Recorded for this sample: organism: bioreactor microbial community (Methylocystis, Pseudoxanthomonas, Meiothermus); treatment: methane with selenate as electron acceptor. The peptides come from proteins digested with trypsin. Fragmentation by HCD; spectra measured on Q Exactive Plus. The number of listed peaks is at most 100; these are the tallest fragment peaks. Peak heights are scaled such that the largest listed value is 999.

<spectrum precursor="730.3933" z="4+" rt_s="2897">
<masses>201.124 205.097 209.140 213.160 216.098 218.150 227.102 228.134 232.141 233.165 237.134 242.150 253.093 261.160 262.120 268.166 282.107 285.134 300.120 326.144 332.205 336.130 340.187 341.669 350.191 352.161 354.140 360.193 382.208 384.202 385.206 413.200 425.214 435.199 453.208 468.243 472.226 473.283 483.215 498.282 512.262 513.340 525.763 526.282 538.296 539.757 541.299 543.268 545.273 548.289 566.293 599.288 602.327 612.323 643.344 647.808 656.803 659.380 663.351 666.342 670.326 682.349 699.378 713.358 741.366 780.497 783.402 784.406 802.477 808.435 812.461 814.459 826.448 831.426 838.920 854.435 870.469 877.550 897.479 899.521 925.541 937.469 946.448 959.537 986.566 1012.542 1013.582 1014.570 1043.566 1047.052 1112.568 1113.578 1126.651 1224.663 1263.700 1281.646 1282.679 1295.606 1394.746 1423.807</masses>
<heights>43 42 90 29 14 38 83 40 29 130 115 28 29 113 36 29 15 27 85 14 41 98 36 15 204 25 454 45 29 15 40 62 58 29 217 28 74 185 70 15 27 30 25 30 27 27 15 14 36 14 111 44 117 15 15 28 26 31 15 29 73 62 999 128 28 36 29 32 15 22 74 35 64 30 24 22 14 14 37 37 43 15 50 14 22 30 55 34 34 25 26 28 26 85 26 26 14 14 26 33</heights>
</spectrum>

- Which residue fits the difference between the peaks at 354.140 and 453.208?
  The spacing comes out at 99.068. That corresponds to valine (V), residue mass 99.068.

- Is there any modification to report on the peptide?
  No, there is none to report.

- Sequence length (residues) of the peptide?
  27 amino acid residues.

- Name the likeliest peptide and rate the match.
  TDHVLFIASGAFHVAKPSDLLPELQGR
Probability: 0.99

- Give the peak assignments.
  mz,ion
232.141,y2 +GR
360.193,y3 +Q
473.283,y4 +L
602.327,y5 +E
699.378,y6 +P
350.191,y6^2
812.461,y7 +L
925.541,y8 +L
1224.663,y11 +PSD
1423.807,y13 +AK
1047.052,y20^2
354.140,b3 +TDH
453.208,b4 +V
566.293,b5 +L
713.358,b6 +F
826.448,b7 +I
897.479,b8 +A
1112.568,b11 +SGA
682.349,y6-NH3
336.130,b3-H2O
435.199,b4-H2O
548.289,b5-H2O
808.435,b7-H2O
512.262,b10-H2O^2
326.144,a3
425.214,a4
538.296,a5
209.140,internal HV-CO
213.160,internal VL
216.098,internal ASG
227.102,internal PE
233.165,internal LF-CO
237.134,internal HV
242.150,internal LQ
253.093,internal DH
261.160,internal LF
282.107,internal PSD-H2O
285.134,internal FH
300.120,internal PSD
340.187,internal LPE
352.161,internal DHV
384.202,internal FHV
413.200,internal PSDL
468.243,internal PELQ
1113.578,b11 13C